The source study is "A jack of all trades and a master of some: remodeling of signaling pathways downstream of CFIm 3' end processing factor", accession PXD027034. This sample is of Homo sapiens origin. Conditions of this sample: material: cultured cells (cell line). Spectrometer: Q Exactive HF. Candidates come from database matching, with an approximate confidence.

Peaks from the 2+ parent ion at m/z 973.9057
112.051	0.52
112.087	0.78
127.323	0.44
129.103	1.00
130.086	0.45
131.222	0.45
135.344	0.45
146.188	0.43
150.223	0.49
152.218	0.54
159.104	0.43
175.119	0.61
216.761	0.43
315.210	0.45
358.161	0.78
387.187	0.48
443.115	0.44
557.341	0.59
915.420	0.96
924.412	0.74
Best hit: no reliable match
Measured neutral mass: 1945.797 Da